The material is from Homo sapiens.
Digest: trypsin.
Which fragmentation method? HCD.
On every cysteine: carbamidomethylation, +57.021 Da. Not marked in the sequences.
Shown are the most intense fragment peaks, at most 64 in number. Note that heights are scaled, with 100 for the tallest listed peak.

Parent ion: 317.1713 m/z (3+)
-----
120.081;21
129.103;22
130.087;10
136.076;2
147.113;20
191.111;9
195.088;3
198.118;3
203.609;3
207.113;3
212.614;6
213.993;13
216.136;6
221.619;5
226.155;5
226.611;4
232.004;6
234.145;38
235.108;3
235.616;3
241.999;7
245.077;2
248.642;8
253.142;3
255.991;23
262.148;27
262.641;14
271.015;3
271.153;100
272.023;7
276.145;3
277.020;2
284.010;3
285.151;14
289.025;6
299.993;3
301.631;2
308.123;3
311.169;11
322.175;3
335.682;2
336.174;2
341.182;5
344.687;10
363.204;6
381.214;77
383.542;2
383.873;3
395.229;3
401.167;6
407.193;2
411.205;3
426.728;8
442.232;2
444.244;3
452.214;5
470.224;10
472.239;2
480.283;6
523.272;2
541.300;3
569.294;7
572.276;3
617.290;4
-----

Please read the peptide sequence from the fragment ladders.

The precursor sits at m/z 317.1713 with charge 3+, so the neutral mass is 948.492 Da.

y fragments, read from the C-terminus, starting with one water and one proton (19.018):
y1 147.113: +128.095 = K
y2 234.145: +87.032 = S
y3 381.214: +147.069 = F
y4 480.283: +99.069 = V
Delta mass, final y ion to intact peptide (MH+): 469.22 = an open gap

b ladder as read from the N-terminus, with a proton (1.007) as the base:
b2 226.155: +225.148 = a gap that may be K + P (this step gives no order)
b3 341.182: +115.027 = D
b4 470.224: +129.042 = E
b5 569.294: +99.070 = V
Whole peptide (MH+, less water) minus the last b ion: 362.19 = an open gap

So far the sequence reads [225.148]DEVFSK, with masses in place of the unread parts.

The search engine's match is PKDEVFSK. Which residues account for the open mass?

PK accounts for the 225.148 gap (calc. 225.148).
Its calculated mass is 948.492 Da, and the precursor gives 948.492.

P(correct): 99%
Peaks accounted for:
- 120.081: immonium F
- 129.103: y1-H2O
- 130.087: y1-NH3
- 147.113: y1
- 191.111: y3²⁺
- 207.113: int(FS-CO)
- 216.136: y2-H2O
- 226.155: b2
- 226.611: b4-H2O²⁺
- 234.145: y2
- 235.108: int(FS)
- 235.616: b4²⁺
- 245.077: int(DE)
- 276.145: b5-H2O²⁺
- 285.151: b5²⁺
- 311.169: precursor-H2O³⁺
- 341.182: b3
- 363.204: y3-H2O
- 381.214: y3
- 426.728: y7²⁺
- 442.232: a4
- 452.214: b4-H2O
- 470.224: b4
- 472.239: int(KDEV)
- 480.283: y4
- 541.300: a5
- 569.294: b5